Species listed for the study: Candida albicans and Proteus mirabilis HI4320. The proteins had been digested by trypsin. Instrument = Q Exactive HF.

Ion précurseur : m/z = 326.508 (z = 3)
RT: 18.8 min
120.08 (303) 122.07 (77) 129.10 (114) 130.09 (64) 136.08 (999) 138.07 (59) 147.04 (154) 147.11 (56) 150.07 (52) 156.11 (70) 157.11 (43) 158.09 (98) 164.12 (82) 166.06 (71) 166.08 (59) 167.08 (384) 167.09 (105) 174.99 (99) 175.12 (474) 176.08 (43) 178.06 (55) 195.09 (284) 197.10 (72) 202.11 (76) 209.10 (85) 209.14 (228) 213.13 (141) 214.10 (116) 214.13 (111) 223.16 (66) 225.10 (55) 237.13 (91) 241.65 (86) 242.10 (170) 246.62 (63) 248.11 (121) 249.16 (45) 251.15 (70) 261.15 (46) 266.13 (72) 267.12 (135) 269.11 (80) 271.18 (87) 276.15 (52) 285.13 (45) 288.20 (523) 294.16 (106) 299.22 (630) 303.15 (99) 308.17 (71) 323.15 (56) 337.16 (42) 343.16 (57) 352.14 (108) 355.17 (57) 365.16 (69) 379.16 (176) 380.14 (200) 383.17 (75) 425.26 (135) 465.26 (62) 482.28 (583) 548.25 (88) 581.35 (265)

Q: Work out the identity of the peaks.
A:
- 175.12: y1
- 288.20: y2
- 425.26: y3
- 213.13: y3^2+
- 482.28: y4
- 241.65: y4^2+
- 581.35: y5
- 157.11: y1-H2O
- 158.09: y1-NH3
- 271.18: y2-NH3
- 465.26: y4-NH3
- 242.10: b2-H2O
- 379.16: b3-H2O
- 380.14: b3-NH3
- 294.16: int. HVG
- 308.17: int. GHL

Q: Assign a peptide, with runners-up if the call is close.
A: QMHVGHLR
Confidence: 0.99
Not ruled out: n/a

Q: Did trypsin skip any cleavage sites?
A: No missed cleavages.

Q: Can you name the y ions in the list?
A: y1, y2, y3, y4 and y5.

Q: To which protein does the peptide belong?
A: Arginine--tRNA ligase (argS, B4ETN5, Proteus mirabilis), residues 127 to 134.